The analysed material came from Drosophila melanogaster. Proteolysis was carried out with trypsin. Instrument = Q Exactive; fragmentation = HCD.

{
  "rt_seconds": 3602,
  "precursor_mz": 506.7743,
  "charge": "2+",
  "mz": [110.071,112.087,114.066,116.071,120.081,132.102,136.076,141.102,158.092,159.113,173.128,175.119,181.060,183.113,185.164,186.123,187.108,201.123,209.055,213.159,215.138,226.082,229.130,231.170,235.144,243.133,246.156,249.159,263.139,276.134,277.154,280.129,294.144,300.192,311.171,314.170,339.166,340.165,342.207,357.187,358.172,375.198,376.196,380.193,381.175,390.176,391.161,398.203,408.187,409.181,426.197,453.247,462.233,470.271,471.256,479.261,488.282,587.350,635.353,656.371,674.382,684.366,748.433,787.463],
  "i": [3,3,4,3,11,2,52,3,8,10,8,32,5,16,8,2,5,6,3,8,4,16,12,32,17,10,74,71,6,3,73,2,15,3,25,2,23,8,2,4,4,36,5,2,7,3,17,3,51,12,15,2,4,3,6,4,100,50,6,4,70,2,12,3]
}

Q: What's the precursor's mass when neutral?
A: 1011.534 Da, found by subtracting 1.00728 from the m/z and multiplying the difference by 2.

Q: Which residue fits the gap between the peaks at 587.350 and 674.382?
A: The residue mass of serine (S) is 87.032, which matches the gap of 87.032.

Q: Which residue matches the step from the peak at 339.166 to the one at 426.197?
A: The distance between the peaks is 87.031, which fits the residue mass of serine (S), 87.032.

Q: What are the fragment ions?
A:
y1 +R 175.119
y2 +A 246.156
y3 +E 375.198
y4 +L 488.282
y5 +V 587.350
y6 +S 674.382
y7 +L 787.463
b2 +(pyro)-QN 226.082
b3 +L 339.166
b4 +S 426.197
y1-NH3 158.092
y2-NH3 229.130
y3-H2O 357.187
y3-NH3 358.172
y4-H2O 470.271
y4-NH3 471.256
y6-H2O 656.371
b2-NH3 209.055
b4-H2O 408.187
a3 311.171
a4 398.203
int(SV-CO) 159.113
int(LS-CO) 173.128
int(LS-H2O) 183.113
int(VL-CO) 185.164
int(SV) 187.108
int(LS) 201.123
int(VL) 213.159
int(LE-CO) 215.138
int(LE) 243.133
int(LSV) 300.192
int(LEA) 314.170
imm(R-NH3) 112.087

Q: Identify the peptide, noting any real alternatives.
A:
1. (pyro)-QNLSVLEAR (99%)

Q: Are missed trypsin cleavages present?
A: There are none.

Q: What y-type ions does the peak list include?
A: y1, y2, y3, y4, y5, y6 and y7.

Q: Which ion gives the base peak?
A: m/z: 488.282 | Ion: y4 | Description: the last 4 residues (LEAR), charge 1+

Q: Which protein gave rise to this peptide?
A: Aluminum tubes, isoform G (alt, Q960Y8), residues 544 to 552.